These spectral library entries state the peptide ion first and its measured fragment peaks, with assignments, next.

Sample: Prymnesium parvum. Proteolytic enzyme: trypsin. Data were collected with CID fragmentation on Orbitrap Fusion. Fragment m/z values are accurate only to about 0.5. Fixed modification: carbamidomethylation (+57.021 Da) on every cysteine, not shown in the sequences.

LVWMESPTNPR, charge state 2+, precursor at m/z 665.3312
559.29 / 100 = y9++, 671.31 / 74 = y6+, 870.33 / 73,
656.35 / 59 = parent-H2O++, 584.31 / 57 = y5+, 800.49 / 54 = y7+,
656.91 / 47, 272.18 / 44 = y2+, 710.37 / 44,
746.38 / 35 = b6+, 559.86 / 31, 399.21 / 31 = b3+,
1058.56 / 29 = b9+, 659.43 / 28 = b5+, 609.28 / 27,
643.77 / 22, 537.29 / 22, 530.24 / 21 = b4+,
983.51 / 21, 931.49 / 20 = y8+, 1117.55 / 19 = y9+,
443.15 / 17, 565.79 / 17, 621.45 / 17,
647.64 / 17, 338.18 / 17, 585.28 / 16 = y5+ isotope,
801.40 / 15 = y7+ isotope, 631.44 / 15, 605.84 / 15,
348.13 / 15, 643.31 / 15, 672.36 / 14 = y6+ isotope,
640.69 / 13, 602.31 / 12, 822.40 / 11,
648.02 / 11, 675.39 / 11, 653.35 / 10 = y6-H2O+,
461.26 / 10, 641.39 / 10 = b5-H2O+, 492.20 / 10,
614.32 / 10, 647.23 / 9, 1059.28 / 9,
728.24 / 9, 330.10 / 9, 415.23 / 8,
538.30 / 8, 530.63 / 8, 550.72 / 8,
817.32 / 8, 460.12 / 8, 434.13 / 8,
729.48 / 8, 468.25 / 7, 644.39 / 7,
1118.49 / 7 = y9+ isotope, 603.30 / 7, 588.39 / 7,
528.20 / 7, 944.36 / 7 = b8+, 502.14 / 7,
898.21 / 7
Confidence: near certain, 99%

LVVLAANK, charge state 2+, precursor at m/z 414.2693
615.42 / 100 = y6+, 213.14 / 42 = b2+, 185.19 / 33 = a2+,
516.29 / 16 = y5+, 312.20 / 11 = b3+, 403.26 / 10 = y4+,
405.23 / 6 = parent-H2O++, 332.19 / 4 = y3+, 404.74 / 4,
496.34 / 4 = b5+, 598.40 / 4 = y6-NH3+, 308.17 / 4 = y6++,
397.32 / 3 = a4+, 425.41 / 3 = b4+, 405.77 / 3,
212.79 / 3, 267.20 / 3, 229.13 / 3,
599.40 / 2, 614.96 / 2, 714.43 / 2 = y7+,
396.12 / 2, 407.86 / 1, 485.25 / 1,
614.55 / 1, 655.39 / 1, 396.71 / 1,
656.42 / 1, 244.18 / 1
Confidence: near certain, 99%

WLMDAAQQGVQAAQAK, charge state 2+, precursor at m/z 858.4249
849.43 / 100 = parent-H2O++, 840.14 / 95, 848.90 / 89,
814.38 / 86, 830.71 / 85, 831.08 / 81,
849.86 / 68, 805.19 / 60, 768.29 / 58,
714.52 / 57, 735.98 / 53, 1099.65 / 52 = y11+,
840.61 / 52, 772.51 / 49 = y8+, 798.22 / 48,
838.52 / 47, 742.27 / 46, 824.64 / 42,
688.17 / 42 = b6+, 912.52 / 42, 713.99 / 39,
417.15 / 39 = y4+, 1100.52 / 38, 1285.68 / 38 = y13+,
644.72 / 38, 616.35 / 37 = y6+, 674.47 / 35,
845.98 / 34, 1101.12 / 33, 846.69 / 32,
832.74 / 32, 814.85 / 31, 715.45 / 30,
1129.95 / 30, 662.51 / 30, 751.35 / 29,
696.41 / 28, 1001.45 / 28 = b9+, 832.38 / 28,
817.62 / 28, 900.68 / 27 = y9+, 788.54 / 27,
825.25 / 26, 612.16 / 26, 816.56 / 26 = b7+,
841.59 / 26, 704.35 / 26, 1106.31 / 25,
815.39 / 25, 724.29 / 25, 488.29 / 25 = y5+,
809.37 / 25, 666.22 / 25, 826.33 / 25,
883.58 / 24, 808.99 / 24, 827.92 / 23,
924.42 / 23, 762.90 / 23, 556.74 / 23,
648.11 / 23, 886.91 / 23, 754.74 / 22,
842.75 / 22
Confidence: near certain, 99%

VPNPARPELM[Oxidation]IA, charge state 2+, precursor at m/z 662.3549
617.84 / 100 = b11++, 612.87 / 85 = y11++, 1013.58 / 63 = y9+,
561.29 / 61 = b10++, 618.41 / 56, 630.35 / 47,
653.89 / 41, 635.42 / 40 = b6+, 613.35 / 38,
561.85 / 34, 689.36 / 32 = y6+, 630.87 / 32,
1014.59 / 25 = y9+ isotope, 554.77 / 25, 1127.64 / 24 = y10+,
653.28 / 21 = parent-H2O++, 603.87 / 17 = y11-H2O++, 568.22 / 16,
564.28 / 15 = y10++, 1121.71 / 14 = b10+, 636.31 / 13 = b6+ isotope,
311.18 / 11 = b3+, 861.49 / 10 = b8+, 519.79 / 10,
644.51 / 9, 1128.64 / 9 = y10+ isotope, 974.59 / 9 = b9+,
568.80 / 9, 925.37 / 8, 212.17 / 8,
604.38 / 8, 609.29 / 7, 463.22 / 7 = y4+,
511.85 / 7, 690.34 / 7 = y6+ isotope, 555.78 / 7,
845.46 / 7 = y7+, 564.82 / 7, 585.85 / 7,
586.37 / 6, 805.43 / 6, 1122.58 / 6 = b10+ isotope,
975.59 / 6 = b9+ isotope, 463.61 / 6, 462.72 / 6,
512.35 / 5, 350.19 / 5 = y3+, 536.32 / 4,
804.32 / 4, 1032.53 / 4, 631.66 / 4,
1033.51 / 4, 600.27 / 4, 640.46 / 4,
487.81 / 4, 619.33 / 4, 507.14 / 4,
569.78 / 4, 479.22 / 4 = b5+, 917.40 / 4,
581.34 / 4, 862.39 / 4 = b8+ isotope, 520.24 / 3,
532.24 / 3
Confidence: near certain, 99%

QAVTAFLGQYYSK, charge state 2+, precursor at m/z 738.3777
729.92 / 100, 729.38 / 94 = parent-H2O++, 745.34 / 58 = y6+,
1005.47 / 42 = y8+, 858.49 / 27 = y7+, 1177.55 / 27 = y10+,
1076.45 / 23 = y9+, 560.25 / 22 = y4+, 714.32 / 20 = b7-NH3+,
601.28 / 19 = b6-NH3+, 746.33 / 19 = y6+ isotope, 436.13 / 15,
299.23 / 14 = b3+, 1006.57 / 13 = y8+ isotope, 713.37 / 12 = b7-H2O+,
454.19 / 12 = b5-NH3+, 1019.47 / 12, 365.11 / 12,
859.40 / 11 = y7+ isotope, 645.41 / 11, 1178.47 / 10 = y10+ isotope,
397.23 / 10 = y3+, 916.42 / 10 = b9+, 489.20 / 10,
952.43 / 10, 772.39 / 9, 758.58 / 9,
1233.60 / 9, 688.35 / 9 = y5+, 723.14 / 8,
934.50 / 8, 648.06 / 8, 646.40 / 8,
471.35 / 8 = b5+, 905.39 / 8, 523.33 / 7,
244.11 / 7, 728.30 / 7 = y6-NH3+, 345.14 / 7,
665.33 / 7, 732.46 / 7, 721.53 / 7,
573.01 / 7, 1132.54 / 7, 953.23 / 7,
731.30 / 7 = b7+, 1276.59 / 7 = y11+, 657.10 / 6,
1079.55 / 6 = b10+, 591.05 / 6, 375.07 / 6,
643.38 / 6, 720.32 / 6, 490.22 / 6,
618.25 / 6 = b6+, 704.45 / 6, 590.31 / 6 = a6+,
719.92 / 6, 846.44 / 6, 1062.61 / 6 = b10-NH3+,
458.23 / 6, 715.29 / 6 = b7-NH3+ isotope, 383.31 / 6 = b4-NH3+,
805.22 / 5
Confidence: near certain, 99%